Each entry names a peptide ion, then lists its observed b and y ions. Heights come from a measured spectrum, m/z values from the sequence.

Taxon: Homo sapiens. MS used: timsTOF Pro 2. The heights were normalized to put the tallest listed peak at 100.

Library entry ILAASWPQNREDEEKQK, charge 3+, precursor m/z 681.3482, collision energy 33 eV
227.175[76] b2
298.213[79] b3
369.250[31] b4
403.266[67] y3
456.282[34] b5
532.309[19] y4
652.315[51] y10(2+)
661.352[31] y5
700.842[100] y11(2+)
837.398[17] y13(2+)
872.916[14] y14(2+)
905.421[59] y7
908.435[89] y15(2+)
964.977[83] y16(2+)
1400.676[23] y11

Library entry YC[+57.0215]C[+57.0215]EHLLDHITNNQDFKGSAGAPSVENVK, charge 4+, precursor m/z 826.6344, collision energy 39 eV
246.181[32] y2
324.101[64] b2
386.714[31] y7(2+)
484.132[26] b3
558.288[76] y12(2+)
588.335[28] y5
614.747[33] b9(2+)
622.336[73] y13(2+)
671.289[62] b10(2+)
675.367[62] y6
695.870[53] y14(2+)
772.420[51] y7
817.413[15] y16(2+)
874.434[53] y17(2+)
899.885[13] b14(2+)
900.479[55] y9
931.456[24] y18(2+)
957.399[100] b15(2+)
976.402[25] b7
981.979[32] y19(2+)
1030.933[80] b16(2+)
1058.548[45] y11
1091.428[44] b8
1115.569[79] y12
1164.564[41] y22(2+)
1228.487[32] b9
1266.555[36] b22(2+)
1277.648[12] y24(2+)

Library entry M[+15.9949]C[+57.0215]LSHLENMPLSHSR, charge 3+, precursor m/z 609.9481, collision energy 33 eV
262.151[38] y2
348.693[32] y6(2+)
399.210[80] y3
414.213[36] y7(2+)
444.191[73] b7(2+)
486.242[100] y4
535.756[26] y9(2+)
566.733[9] b9(2+)
599.326[40] y5
660.828[52] y11(2+)
696.379[83] y6
827.419[11] y7
941.462[10] y8
1001.418[25] b8
1070.505[40] y9
1132.458[56] b9

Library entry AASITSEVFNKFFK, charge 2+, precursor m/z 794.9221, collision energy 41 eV
230.114[17] b3
294.181[33] y2
343.198[15] b4
441.250[58] y3
444.245[87] b5
569.345[32] y4
660.320[21] b7
683.388[30] y5
759.388[19] b8
830.456[39] y6
929.524[18] y7
1058.567[21] y8
1145.599[6] y9
1148.595[6] b11
1246.647[100] y10
1295.663[6] b12
1359.731[6] y11
1446.763[7] y12

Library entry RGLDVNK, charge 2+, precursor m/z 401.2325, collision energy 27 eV
214.130[7] b2
327.214[28] b3
360.224[15] y3
442.241[100] b4
541.309[25] b5
645.357[3] y6
655.352[18] b6

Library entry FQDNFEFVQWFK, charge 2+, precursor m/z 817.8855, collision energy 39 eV
276.134[49] b2
294.181[29] y2
391.161[31] b3
480.261[100] y3
505.204[31] b4
608.319[59] y4
652.273[11] b5
707.388[30] y5
781.315[7] b6
854.456[8] y6
983.499[66] y7
1027.452[19] b8
1130.567[53] y8
1155.510[16] b9
1244.610[49] y9
1341.590[17] b10
1359.637[30] y10
1488.658[17] b11

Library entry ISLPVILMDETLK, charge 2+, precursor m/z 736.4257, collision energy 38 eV
490.287[31] y4
510.329[37] b5
605.314[57] y5
623.413[11] b6
736.355[79] y6
849.439[51] y7
962.523[35] y8
1061.591[100] y9
1158.644[47] y10
1271.728[10] y11
1358.760[12] y12

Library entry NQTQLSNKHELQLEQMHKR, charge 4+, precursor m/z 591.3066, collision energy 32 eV
303.214[10] y2
350.190[75] y5(2+)
440.273[54] y3
472.215[22] b4
526.268[100] b9(2+)
571.313[84] y4
647.331[50] b11(2+)
656.346[87] y10(2+)
699.372[67] y5
711.360[41] b12(2+)
724.875[61] y11(2+)
828.414[36] y6
889.460[45] y14(2+)
941.499[9] y7
1051.528[34] b9
1069.557[36] y8
1448.743[9] y11